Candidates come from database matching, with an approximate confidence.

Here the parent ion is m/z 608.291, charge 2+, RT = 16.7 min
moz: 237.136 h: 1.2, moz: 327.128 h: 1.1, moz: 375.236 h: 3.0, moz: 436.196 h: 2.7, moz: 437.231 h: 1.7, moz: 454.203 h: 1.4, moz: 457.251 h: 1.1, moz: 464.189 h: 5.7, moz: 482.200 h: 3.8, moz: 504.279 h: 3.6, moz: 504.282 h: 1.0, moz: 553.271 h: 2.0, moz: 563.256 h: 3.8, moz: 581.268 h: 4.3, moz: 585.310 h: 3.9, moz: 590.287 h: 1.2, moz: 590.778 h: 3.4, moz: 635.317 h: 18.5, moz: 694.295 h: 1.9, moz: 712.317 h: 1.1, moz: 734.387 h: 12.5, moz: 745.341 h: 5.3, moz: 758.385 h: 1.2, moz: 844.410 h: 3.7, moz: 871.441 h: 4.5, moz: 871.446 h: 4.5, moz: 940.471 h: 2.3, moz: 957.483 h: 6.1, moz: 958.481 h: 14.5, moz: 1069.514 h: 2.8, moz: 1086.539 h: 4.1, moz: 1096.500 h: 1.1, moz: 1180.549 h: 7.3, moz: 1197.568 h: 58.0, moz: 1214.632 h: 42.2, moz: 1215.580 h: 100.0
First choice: EQSHVMETVR (almost certain, 99%)
Monoisotopic mass: 1214.5714 Da
Matched intensity: 56%
Bond coverage: 7 of 9
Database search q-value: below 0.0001
Protein's organism: Caulobacter vibrioides
Order not shown by the fragments: T8-R10
Explained peaks: y3 = 375.24, y4 = 504.28, y5 = 635.32, y6 = 734.39, y7 = 871.45, y8 = 958.48, y9 = 1086.54, b4 = 482.20, b5 = 581.27, y8-H2O = 940.47, y9-NH3 = 1069.51, b3-H2O = 327.13, b4-H2O = 464.19, b5-H2O = 563.26, b6-H2O = 694.30, a4 = 454.20, a5 = 553.27, prec = 1215.58
Probable second peptide in the scan: KEIVC[+57.0215]GAPNAR, charge 2, m/z 607.82; its peaks: y4 = 457.25, y6 = 585.31, y7 = 745.34, b7 = 758.39, y8 = 844.41

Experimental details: The sample comes from Caulobacter vibrioides NA1000. The study examines how Caulobacter vibrioides delivers copper to its aa3-type and cbb3-type cytochrome c oxidases, including the roles of the FixI ATPase, the PccA chaperone, CtaG and the outer membrane receptor TccA. Label-free proteomics compared whole-cell proteomes of wild type and Cu-trafficking or oxidase mutants, and of cells grown aerobically or microaerobically in PYE medium. Conditions of this sample: strain: NA1000; material: whole cells. enzyme=trypsin. Note that the instrument was timsTOF Pro.